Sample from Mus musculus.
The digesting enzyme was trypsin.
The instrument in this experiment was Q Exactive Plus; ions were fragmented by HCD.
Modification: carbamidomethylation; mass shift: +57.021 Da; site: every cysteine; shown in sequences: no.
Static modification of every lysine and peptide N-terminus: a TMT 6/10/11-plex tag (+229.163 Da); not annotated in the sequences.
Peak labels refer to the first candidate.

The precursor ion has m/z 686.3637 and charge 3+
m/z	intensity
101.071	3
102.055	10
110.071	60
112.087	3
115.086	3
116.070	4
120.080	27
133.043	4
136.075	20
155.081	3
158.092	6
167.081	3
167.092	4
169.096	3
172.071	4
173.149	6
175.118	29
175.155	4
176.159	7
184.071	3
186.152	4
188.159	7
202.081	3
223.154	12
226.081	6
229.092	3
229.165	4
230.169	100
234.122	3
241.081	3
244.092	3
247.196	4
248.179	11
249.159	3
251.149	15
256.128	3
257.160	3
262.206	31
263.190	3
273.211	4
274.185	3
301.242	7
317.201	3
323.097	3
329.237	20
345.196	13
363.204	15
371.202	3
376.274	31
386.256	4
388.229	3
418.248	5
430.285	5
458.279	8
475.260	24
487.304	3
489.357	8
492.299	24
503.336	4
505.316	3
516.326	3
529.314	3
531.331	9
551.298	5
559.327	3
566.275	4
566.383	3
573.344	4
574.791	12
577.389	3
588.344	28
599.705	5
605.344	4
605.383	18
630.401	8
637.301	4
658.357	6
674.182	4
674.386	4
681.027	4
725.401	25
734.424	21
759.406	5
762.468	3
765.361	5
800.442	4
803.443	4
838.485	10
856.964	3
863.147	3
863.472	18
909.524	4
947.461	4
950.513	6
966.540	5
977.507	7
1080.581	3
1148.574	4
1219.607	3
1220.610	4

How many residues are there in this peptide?
Its length is 16 residues.

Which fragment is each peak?
175.118 y1 +R
274.185 y2 +V
388.229 y3 +N
475.260 y4 +S
588.344 y5 +I
725.401 y6 +H
363.204 y6²⁺
838.485 y7 +L
909.524 y8 +A
966.540 y9 +G
1080.581 y10 +N
329.237 b1 +V
492.299 b2 +Y
605.383 b3 +L
734.424 b4 +E
863.472 b5 +E
977.507 b6 +N
1148.574 b8 +NG
1219.607 b9 +A
158.092 y1-NH3
257.160 y2-NH3
371.202 y3-NH3
301.242 a1
577.389 a3
172.071 internal NG
184.071 internal SN-H2O
202.081 internal SN
223.154 internal LH-CO
226.081 internal EN-H2O
229.092 internal NN
244.092 internal EN
251.149 internal LH
102.055 imm. E
110.071 imm. H
112.087 imm. R-NH3
136.075 imm. Y
230.169 tag ion
1220.610 b9+i

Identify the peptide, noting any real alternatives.
1) VYLEENNGALHISNVR	fairly high, 90%

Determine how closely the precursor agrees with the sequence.
theoretical_mz=686.3708; error=-10.3 ppm.

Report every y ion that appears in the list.
y1, y2, y3, y4, y5, y6, y7, y8, y9 and y10.

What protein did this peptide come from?
CD48 antigen (Cd48, P18181), residues 84 to 99.